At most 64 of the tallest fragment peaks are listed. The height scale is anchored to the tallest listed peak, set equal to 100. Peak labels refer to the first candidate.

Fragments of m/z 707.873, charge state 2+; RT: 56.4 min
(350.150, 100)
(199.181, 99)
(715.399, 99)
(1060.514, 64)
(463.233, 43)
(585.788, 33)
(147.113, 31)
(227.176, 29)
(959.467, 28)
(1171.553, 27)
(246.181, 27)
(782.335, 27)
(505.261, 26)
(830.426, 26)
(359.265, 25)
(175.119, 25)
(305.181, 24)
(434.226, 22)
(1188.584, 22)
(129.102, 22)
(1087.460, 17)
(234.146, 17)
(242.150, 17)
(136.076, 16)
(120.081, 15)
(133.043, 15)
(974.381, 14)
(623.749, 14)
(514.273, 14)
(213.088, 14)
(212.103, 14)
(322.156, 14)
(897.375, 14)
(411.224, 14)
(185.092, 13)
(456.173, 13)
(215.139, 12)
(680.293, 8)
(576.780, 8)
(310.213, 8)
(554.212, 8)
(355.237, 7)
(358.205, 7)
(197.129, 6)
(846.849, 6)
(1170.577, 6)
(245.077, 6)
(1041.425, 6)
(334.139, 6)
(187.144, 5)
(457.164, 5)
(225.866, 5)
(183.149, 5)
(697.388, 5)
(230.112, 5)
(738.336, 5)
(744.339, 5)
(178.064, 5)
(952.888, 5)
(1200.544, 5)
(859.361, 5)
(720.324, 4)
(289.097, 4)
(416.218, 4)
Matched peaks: 129.10 (y1-H2O), 147.11 (y1), 185.09 (internal DP-CO), 199.18 (a2), 212.10 (internal QT-H2O), 213.09 (internal DP), 227.18 (b2), 230.11 (internal QT), 234.15 (y2), 242.15 (internal IQ), 245.08 (internal ED), 305.18 (y3), 355.24 (b3), 358.21 (y7²⁺), 411.22 (internal PLAE), 416.22 (y4-H2O), 434.23 (y4), 505.26 (y5), 585.79 (y11-H2O²⁺), 697.39 (y7-H2O), 715.40 (y7), 830.43 (y8), 959.47 (y9), 1060.51 (y10), 1170.58 (y11-H2O), 1171.55 (y11-NH3), 1188.58 (y11)
Peptide call: LIQTEDPLAEASK - high
Formula: C61H103N15O23 | Calculated monoisotopic mass: 1413.7351 Da | Matched intensity: 57% | Cleavages seen: 10 of 12 | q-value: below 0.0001 | Observed mass: 1413.731 Da

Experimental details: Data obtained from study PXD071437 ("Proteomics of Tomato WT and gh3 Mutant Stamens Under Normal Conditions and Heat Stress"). The specimen is from Solanum lycopersicum. Experimental condition: strain: Micro-Tom; material: stamens from 10 mm floral buds. Cleavage enzyme: trypsin. Analysis was carried out on Q Exactive.